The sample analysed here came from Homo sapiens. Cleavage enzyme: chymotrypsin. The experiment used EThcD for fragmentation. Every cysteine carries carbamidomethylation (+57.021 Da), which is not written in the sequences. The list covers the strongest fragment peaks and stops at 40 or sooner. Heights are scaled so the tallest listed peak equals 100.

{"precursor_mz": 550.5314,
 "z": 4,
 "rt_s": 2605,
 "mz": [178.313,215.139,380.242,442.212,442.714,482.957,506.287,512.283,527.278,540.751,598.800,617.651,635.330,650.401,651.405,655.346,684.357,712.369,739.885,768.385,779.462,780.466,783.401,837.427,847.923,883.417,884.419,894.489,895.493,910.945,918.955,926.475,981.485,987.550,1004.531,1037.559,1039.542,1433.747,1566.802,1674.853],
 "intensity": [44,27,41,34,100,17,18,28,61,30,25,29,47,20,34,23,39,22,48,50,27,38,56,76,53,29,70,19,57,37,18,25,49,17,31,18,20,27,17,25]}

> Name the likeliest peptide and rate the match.
HPKM[Oxidation]GPSFPSPKPGSERLSF, high

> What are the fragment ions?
{"y17++": 918.955, "z4": 506.287, "z5": 635.330, "z9": 1004.531, "z16++": 837.427, "z17++": 910.945, "c3": 380.242, "c4": 527.278, "c7": 768.385, "c11++": 598.800, "c14++": 739.885, "c15++": 783.401, "c16++": 847.923, "c17+++": 617.651, "c18+++": 655.346, "c19+++": 684.357, "z13+H": 1433.747, "z16+H": 1674.853}

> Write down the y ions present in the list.
y17.

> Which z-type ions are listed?
z4, z5, z9, z16 and z17.